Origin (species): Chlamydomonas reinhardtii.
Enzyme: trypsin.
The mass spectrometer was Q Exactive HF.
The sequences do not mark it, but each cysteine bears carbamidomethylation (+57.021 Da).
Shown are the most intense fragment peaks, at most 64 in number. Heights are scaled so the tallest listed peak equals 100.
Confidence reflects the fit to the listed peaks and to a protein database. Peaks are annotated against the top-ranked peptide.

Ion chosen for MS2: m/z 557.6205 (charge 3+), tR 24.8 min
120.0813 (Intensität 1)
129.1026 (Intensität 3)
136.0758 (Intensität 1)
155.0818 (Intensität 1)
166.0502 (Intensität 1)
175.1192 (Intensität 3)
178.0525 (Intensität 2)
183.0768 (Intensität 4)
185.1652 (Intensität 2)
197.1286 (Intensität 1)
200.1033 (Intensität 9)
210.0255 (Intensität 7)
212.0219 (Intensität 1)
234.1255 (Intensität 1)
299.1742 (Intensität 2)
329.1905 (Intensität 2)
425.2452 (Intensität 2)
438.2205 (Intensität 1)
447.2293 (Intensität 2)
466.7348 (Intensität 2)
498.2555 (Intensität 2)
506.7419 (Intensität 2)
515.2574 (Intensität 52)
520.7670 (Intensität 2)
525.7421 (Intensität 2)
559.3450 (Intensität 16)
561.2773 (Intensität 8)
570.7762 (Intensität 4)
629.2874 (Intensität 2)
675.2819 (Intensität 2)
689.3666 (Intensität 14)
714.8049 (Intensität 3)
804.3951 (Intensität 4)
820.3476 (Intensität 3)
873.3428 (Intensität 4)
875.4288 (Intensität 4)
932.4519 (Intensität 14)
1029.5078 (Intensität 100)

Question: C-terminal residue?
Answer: Arginine, symbol R.

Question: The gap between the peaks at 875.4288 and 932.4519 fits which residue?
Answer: Subtraction gives 57.0231, which matches the residue mass of glycine (G) (57.0215).

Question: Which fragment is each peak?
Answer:
| m/z | ion |
|---|---|
| 155.0818 | int. PG |
| 175.1192 | y1 |
| 183.0768 | b2-NH3 |
| 200.1033 | b2 |
| 299.1742 | b3 |
| 438.2205 | y8^2+ |
| 447.2293 | y4 |
| 466.7348 | y9^2+ |
| 506.7419 | y10-NH3^2+ |
| 515.2574 | y10^2+ |
| 561.2773 | y5 |
| 570.7762 | y11-H2O^2+ |
| 689.3666 | y6 |
| 804.3951 | y7 |
| 875.4288 | y8 |
| 932.4519 | y9 |
| 1029.5078 | y10 |

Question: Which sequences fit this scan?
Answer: AQVLTEPGADKNSANR (prob. 0.99)

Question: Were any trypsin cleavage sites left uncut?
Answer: 1, on the C-terminal side of K11.

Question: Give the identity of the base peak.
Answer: The signal at m/z 1029.5078 is annotated y10: the last 10 residues (PGADKNSANR), charge 1+.